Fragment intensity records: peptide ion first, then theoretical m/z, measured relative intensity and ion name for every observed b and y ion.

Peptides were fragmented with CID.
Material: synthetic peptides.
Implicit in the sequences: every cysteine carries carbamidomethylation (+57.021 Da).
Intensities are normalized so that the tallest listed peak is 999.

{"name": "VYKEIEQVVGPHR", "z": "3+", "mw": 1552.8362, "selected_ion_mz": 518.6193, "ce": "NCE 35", "data": [[466.252,999,"y4"],[565.320,759,"y5"],[646.359,584,"y11^2+"],[409.231,363,"y3"],[495.269,271,"b8^2+"],[890.462,230,"b7"],[445.735,218,"b7^2+"],[989.530,195,"b8"],[283.164,158,"y5^2+"],[664.389,157,"y6"],[582.312,144,"y10^2+"],[727.891,125,"y12^2+"],[573.314,97,"b10^2+"],[690.370,97,"b12^2+"],[233.630,90,"y4^2+"],[762.403,73,"b6"],[263.139,68,"b2"],[633.361,59,"b5"],[332.698,58,"y6^2+"],[396.727,53,"y7^2+"],[461.249,49,"y8^2+"],[391.234,48,"b3"],[175.119,47,"y1"],[205.119,42,"y3^2+"],[792.448,33,"y7"],[312.178,30,"y2"],[1088.599,26,"b9"],[1145.620,10,"b10"],[921.490,5,"y8"],[196.121,4,"b3^2+"],[156.593,4,"y2^2+"],[317.184,3,"b5^2+"],[1163.617,2,"y10"],[1034.574,2,"y9"]]}

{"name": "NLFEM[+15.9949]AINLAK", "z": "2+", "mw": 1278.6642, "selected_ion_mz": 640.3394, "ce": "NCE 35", "data": [[1052.544,999,"y9"],[526.776,680,"y9^2+"],[905.476,667,"y8"],[445.277,517,"y4"],[375.203,318,"b3"],[776.433,308,"y7"],[835.402,301,"b7"],[583.318,261,"y10^2+"],[1133.566,212,"b10"],[228.134,184,"b2"],[1062.529,171,"b9"],[558.361,156,"y5"],[629.398,153,"y6"],[722.318,124,"b6"],[504.245,120,"b4"],[331.234,104,"y3"],[949.445,86,"b8"],[218.150,73,"y2"],[651.281,25,"b5"],[453.242,19,"y8^2+"],[388.720,9,"y7^2+"],[315.203,5,"y6^2+"],[1165.629,4,"y10"]]}

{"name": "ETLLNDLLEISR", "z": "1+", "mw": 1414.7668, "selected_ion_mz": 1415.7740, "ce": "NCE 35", "data": [[730.446,999,"y6"],[1286.731,455,"y11"],[1185.684,109,"y10"],[1072.600,63,"y9"],[845.473,44,"y7"],[686.336,25,"b6"],[617.362,23,"y5"],[1241.662,17,"b11"],[1041.546,17,"b9"],[799.420,16,"b7"],[1154.630,16,"b10"],[959.516,11,"y8"],[912.504,10,"b8"]]}

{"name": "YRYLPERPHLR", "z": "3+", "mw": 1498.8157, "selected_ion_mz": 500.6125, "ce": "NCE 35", "data": [[590.833,999,"y9^2+"],[522.315,825,"y4"],[489.761,759,"b7^2+"],[663.359,668,"b10^2+"],[606.817,628,"b9^2+"],[339.712,460,"y5^2+"],[596.319,371,"b4"],[822.414,298,"b6"],[175.119,281,"y1"],[452.759,219,"y7^2+"],[483.235,217,"b3"],[261.661,168,"y4^2+"],[320.172,130,"b2"],[509.301,124,"y8^2+"],[425.262,101,"y3"],[288.203,67,"y2"],[242.121,35,"b3^2+"],[678.416,33,"y5"],[347.190,31,"b5^2+"],[538.288,30,"b8^2+"],[213.135,28,"y3^2+"],[978.516,22,"b7"],[404.233,17,"y6^2+"],[298.663,15,"b4^2+"],[807.458,13,"y6"],[693.372,12,"b5"],[904.511,8,"y7"],[1075.568,6,"b8"],[1017.595,2,"y8"],[1212.627,1,"b9"],[1180.659,1,"y9"]]}

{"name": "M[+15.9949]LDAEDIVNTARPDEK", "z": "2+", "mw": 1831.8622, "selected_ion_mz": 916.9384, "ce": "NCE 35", "data": [[1557.721,999,"b14"],[1142.616,795,"y10"],[1029.532,763,"y9"],[930.464,695,"y8"],[1345.642,634,"b12"],[729.365,551,"y13^2+"],[1257.643,531,"y11"],[786.879,477,"y14^2+"],[488.235,459,"y4"],[816.421,420,"y7"],[691.260,401,"b6"],[644.336,376,"y5"],[715.373,277,"y6"],[576.233,275,"b5"],[276.155,229,"y2"],[1457.723,229,"y13"],[804.344,197,"b7"],[903.413,181,"b8"],[1386.686,180,"y12"],[673.324,164,"b12^2+"],[1572.750,135,"y14"],[376.154,118,"b3"],[843.421,116,"y15^2+"],[843.886,116,"b15^2+"],[1686.764,113,"b15"],[1442.694,90,"b13"],[447.191,78,"b4"],[629.325,75,"y11^2+"],[515.270,71,"y9^2+"],[571.812,70,"y10^2+"],[1017.456,55,"b9"],[779.364,47,"b14^2+"],[1189.541,46,"b11"],[391.182,39,"y3"],[1118.503,37,"b10"],[1685.834,34,"y15"],[261.127,25,"b2"]]}

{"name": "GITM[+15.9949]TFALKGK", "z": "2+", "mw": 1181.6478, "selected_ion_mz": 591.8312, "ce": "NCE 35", "data": [[506.778,999,"y9^2+"],[979.528,221,"b9"],[764.466,202,"y7"],[204.134,194,"y2"],[445.313,161,"y4"],[1012.550,144,"y9"],[516.350,133,"y5"],[851.433,128,"b8"],[563.320,115,"y10^2+"],[1036.550,111,"b10"],[332.213,103,"y6^2+"],[332.229,103,"y3"],[663.419,87,"y6"],[456.255,85,"y8^2+"],[911.502,80,"y8"],[419.196,76,"b4"],[272.160,51,"b3"],[738.349,49,"b7"],[520.244,35,"b5"],[490.268,30,"b9^2+"],[667.312,27,"b6"],[258.679,14,"y5^2+"],[382.737,8,"y7^2+"],[171.113,6,"b2"]]}

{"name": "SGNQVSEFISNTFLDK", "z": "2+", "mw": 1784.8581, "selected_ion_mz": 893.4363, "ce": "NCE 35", "data": [[1300.642,999,"y11"],[824.415,882,"y7"],[1084.567,461,"y9"],[937.499,352,"y8"],[962.458,304,"b9"],[1213.610,225,"y10"],[1399.710,218,"y12"],[737.383,189,"y6"],[849.374,186,"b8"],[623.340,162,"y5"],[522.292,131,"y4"],[486.231,128,"b5"],[469.253,117,"y8^2+"],[702.305,89,"b7"],[1264.580,79,"b12"],[387.162,76,"b4"],[1049.490,73,"b10"],[375.224,73,"y3"],[1524.733,69,"b14"],[1639.760,68,"b15"],[764.388,66,"y13^2+"],[1163.533,55,"b11"],[1411.649,45,"b13"],[821.410,39,"y14^2+"],[573.263,27,"b6"],[262.140,27,"y2"],[700.359,24,"y12^2+"],[1527.769,21,"y13"],[1641.812,10,"y14"],[607.309,4,"y10^2+"],[259.104,3,"b3"]]}

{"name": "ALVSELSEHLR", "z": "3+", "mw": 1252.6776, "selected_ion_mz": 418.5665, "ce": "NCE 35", "data": [[535.285,999,"y9^2+"],[485.751,145,"y8^2+"],[185.128,87,"b2"],[284.197,20,"b3"],[591.828,17,"y10^2+"],[377.714,11,"y6^2+"],[442.235,10,"y7^2+"],[321.172,6,"y5^2+"],[371.229,3,"b4"],[641.337,2,"y5"],[500.271,2,"b5"],[754.421,1,"y6"],[554.305,1,"y4"],[175.119,1,"y1"],[288.203,1,"y2"],[613.356,1,"b6"],[425.262,1,"y3"],[213.135,1,"y3^2+"],[483.748,1,"b9^2+"],[883.463,1,"y7"],[540.290,1,"b10^2+"],[277.656,1,"y4^2+"],[700.388,1,"b7"],[970.495,1,"y8"],[966.489,1,"b9"],[829.430,1,"b8"]]}

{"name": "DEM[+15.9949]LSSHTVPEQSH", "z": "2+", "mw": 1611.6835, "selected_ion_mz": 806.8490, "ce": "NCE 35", "data": [[597.263,999,"y5"],[1016.435,607,"b9"],[797.379,447,"y7"],[934.438,140,"y8"],[1021.470,98,"y9"],[749.336,94,"y13^2+"],[1108.502,92,"y10"],[696.331,88,"y6"],[917.367,84,"b8"],[1457.621,80,"b13"],[684.814,77,"y12^2+"],[1370.589,76,"b12"],[392.112,53,"b3"],[1242.531,44,"b11"],[685.798,42,"b12^2+"],[1221.586,34,"y11"],[371.167,32,"y3"],[729.314,30,"b13^2+"],[505.196,24,"b4"],[816.319,22,"b7"],[592.228,20,"b5"],[243.109,19,"y2"],[500.210,16,"y4"],[679.260,14,"b6"],[611.297,12,"y11^2+"],[621.769,10,"b11^2+"],[467.723,10,"y8^2+"],[554.755,10,"y10^2+"],[1113.488,8,"b10"],[511.239,6,"y9^2+"],[557.248,6,"b10^2+"],[459.187,4,"b8^2+"],[399.193,3,"y7^2+"],[1368.621,2,"y12"],[245.077,1,"b2"],[1497.664,1,"y13"]]}

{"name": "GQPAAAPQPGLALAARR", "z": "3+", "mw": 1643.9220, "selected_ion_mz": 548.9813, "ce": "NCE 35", "data": [[730.428,999,"y15^2+"],[575.346,107,"y11^2+"],[610.865,103,"y12^2+"],[646.383,96,"y13^2+"],[186.087,66,"b2"],[496.251,43,"b6"],[681.902,34,"y14^2+"],[425.214,33,"b5"],[354.177,19,"b4"],[593.304,7,"b7"],[794.458,5,"y16^2+"],[586.378,4,"y5"],[414.264,4,"y8^2+"],[721.363,4,"b8"],[283.140,3,"b3"],[818.416,2,"b9"],[462.791,2,"y9^2+"],[827.521,2,"y8"],[385.753,1,"y7^2+"],[331.220,1,"y2"],[1172.642,1,"b13"],[1220.722,1,"y12"],[175.119,1,"y1"],[924.574,1,"y9"]]}

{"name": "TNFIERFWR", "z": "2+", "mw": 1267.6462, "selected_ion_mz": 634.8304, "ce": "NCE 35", "data": [[1094.542,999,"b8"],[332.688,840,"y4^2+"],[664.368,630,"y4"],[508.267,627,"y3"],[363.166,625,"b3"],[527.285,511,"y7^2+"],[216.098,452,"b2"],[761.394,366,"b6"],[908.462,346,"b7"],[584.307,316,"y8^2+"],[605.293,250,"b5"],[361.198,228,"y2"],[793.410,132,"y5"],[476.250,116,"b4"],[453.751,94,"y6^2+"],[906.494,59,"y6"],[547.775,59,"b8^2+"],[1053.563,58,"y7"],[397.209,48,"y5^2+"],[454.735,30,"b7^2+"],[381.201,15,"b6^2+"],[1167.606,1,"y8"]]}